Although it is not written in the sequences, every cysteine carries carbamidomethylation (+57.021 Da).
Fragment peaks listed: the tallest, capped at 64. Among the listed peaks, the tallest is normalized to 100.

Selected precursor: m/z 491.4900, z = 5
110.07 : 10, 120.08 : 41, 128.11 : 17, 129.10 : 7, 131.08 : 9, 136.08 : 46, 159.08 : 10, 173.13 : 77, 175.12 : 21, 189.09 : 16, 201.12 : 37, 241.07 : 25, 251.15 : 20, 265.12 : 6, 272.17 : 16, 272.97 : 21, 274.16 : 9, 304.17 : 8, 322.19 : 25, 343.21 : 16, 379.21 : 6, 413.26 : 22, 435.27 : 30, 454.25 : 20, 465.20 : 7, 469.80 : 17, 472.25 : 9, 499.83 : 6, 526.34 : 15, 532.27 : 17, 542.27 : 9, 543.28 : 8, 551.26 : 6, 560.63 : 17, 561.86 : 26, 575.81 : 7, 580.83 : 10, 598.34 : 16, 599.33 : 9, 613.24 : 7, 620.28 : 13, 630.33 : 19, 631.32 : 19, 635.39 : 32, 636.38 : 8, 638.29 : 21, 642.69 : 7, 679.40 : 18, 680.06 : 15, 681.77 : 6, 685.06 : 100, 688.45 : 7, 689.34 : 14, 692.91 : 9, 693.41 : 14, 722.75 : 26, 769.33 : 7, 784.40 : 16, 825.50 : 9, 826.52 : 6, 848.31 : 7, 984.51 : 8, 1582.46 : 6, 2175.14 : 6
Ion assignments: 688.45 y5, 825.50 y6 +H, 413.26 y6^2, 469.80 y7^2 +I, 526.34 y8^2 +L, 561.86 y9^2 +A, 635.39 y10^2 +F, 692.91 y11^2 +D, 685.06 y17^3, 722.75 y18^3 +I, 201.12 b2 +VT, 129.10 y1-H2O, 173.13 a2, 435.27 int ALIH, 110.07 immonium H, 120.08 immonium F, 693.41 y11^2+i
Putative peptide: VTSIADRLNVDFALIHKERKK
Posterior probability: 99%
PTMs: none
Formula: C109H185N33O31
Calculated mass: 2452.3914 Da
Protein: Ribose-phosphate pyrophosphokinase 1 (PRPS1, P60891)
Measured neutral mass: 2452.414 Da
Order not fixed by the main ion series: V1-T2, A5-V10, K17-K21

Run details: The specimen is from Homo sapiens. The protease here was trypsin. The data were collected using HCD fragmentation.